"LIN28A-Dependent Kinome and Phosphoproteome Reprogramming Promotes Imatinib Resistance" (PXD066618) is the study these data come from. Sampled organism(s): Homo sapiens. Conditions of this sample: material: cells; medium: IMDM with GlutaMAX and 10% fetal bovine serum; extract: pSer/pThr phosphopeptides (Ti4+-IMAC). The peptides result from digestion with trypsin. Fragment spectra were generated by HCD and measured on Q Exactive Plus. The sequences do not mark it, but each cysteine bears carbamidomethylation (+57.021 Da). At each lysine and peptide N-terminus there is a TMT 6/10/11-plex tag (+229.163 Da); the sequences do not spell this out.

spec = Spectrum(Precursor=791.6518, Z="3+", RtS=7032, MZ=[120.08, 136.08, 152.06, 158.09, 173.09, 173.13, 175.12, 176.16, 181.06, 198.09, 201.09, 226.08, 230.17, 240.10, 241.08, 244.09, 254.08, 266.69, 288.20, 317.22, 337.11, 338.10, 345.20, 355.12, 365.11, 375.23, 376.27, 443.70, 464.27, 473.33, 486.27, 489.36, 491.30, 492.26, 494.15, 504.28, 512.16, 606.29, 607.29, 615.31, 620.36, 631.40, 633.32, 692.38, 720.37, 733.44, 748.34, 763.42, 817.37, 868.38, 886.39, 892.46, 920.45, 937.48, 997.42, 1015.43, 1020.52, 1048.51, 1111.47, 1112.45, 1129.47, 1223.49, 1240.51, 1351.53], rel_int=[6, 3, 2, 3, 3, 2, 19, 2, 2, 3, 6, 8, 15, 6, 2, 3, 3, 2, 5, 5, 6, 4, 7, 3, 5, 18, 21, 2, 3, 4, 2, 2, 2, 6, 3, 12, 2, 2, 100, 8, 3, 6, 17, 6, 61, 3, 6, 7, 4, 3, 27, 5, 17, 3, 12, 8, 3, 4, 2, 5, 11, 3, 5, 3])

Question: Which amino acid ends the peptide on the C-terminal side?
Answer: Arginine (R).

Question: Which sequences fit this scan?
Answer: {"DFDIAEQNES(+79.97)S(+79.97)DEESLR": "almost certain, 99%"}

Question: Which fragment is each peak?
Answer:
F immonium 120.08
y(1)-NH3 158.09
int. AE-CO 173.09
y(1) 175.12
int. AE 201.09
int. NE-H2O 226.08
tag ion 230.17
int. NE 244.09
y(2) 288.20
b(1) 345.20
y(3) 375.23
a(2) 464.27
y(4)-H2O 486.27
b(2) 492.26
y(4) 504.28
b(3) 607.29
y(5)-H2O 615.31
y(5) 633.32
a(4) 692.38
b(4) 720.37
y(6) 748.34
y(7)-H3PO4 817.37
a(6) 892.46
b(6) 920.45
a(7) 1020.52
b(7) 1048.51

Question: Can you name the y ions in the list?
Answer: y1, y2, y3, y4, y5 and y6.

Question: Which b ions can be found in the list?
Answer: b1, b2, b3, b4, b6 and b7.